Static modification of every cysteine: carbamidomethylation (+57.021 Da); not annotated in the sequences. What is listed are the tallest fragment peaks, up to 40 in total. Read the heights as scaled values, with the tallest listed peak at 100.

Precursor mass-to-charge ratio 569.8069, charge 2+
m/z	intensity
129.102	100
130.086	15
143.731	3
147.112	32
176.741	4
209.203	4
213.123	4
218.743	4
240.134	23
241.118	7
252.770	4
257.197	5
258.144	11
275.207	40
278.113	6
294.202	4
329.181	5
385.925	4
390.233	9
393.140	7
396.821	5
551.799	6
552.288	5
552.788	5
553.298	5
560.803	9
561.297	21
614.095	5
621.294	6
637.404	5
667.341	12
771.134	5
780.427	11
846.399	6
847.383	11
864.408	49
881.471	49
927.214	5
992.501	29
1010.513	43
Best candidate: KETLNYDKK [confident]
Modified residues: none | Chemical formula: C50H83N13O17 | Explained intensity: 87% | Backbone bonds with an ion: 8 of 8 | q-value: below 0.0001 | Source protein: OstA family protein (Fjoh_2592, A5FGP3) | Organism: Flavobacterium johnsoniae
Labelled peaks: {"y1": 147.112, "y2": 275.207, "y3": 390.233, "y4": 553.298, "y5": 667.341, "y6": 780.427, "y7": 881.471, "y8": 1010.513, "b2": 258.144, "b7": 864.408, "b8": 992.501, "y1-18": 129.102, "y1-17": 130.086, "y2-18": 257.197, "b2-18": 240.134, "b2-17": 241.118, "b7-18": 846.399, "b7-17": 847.383, "parent-18^2": 560.803, "parent-17^2": 561.297, "internal-NY": 278.113, "internal-TLN": 329.181, "internal-NYD": 393.140}

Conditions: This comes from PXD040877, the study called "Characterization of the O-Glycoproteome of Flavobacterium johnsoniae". Source organism: Flavobacterium johnsoniae UW101. Conditions of this sample: strain: UW101; extract: SDS-PAGE gel bands, trypsin digest. Proteolytic enzyme: trypsin. Analysis was carried out on Orbitrap Fusion Lumos.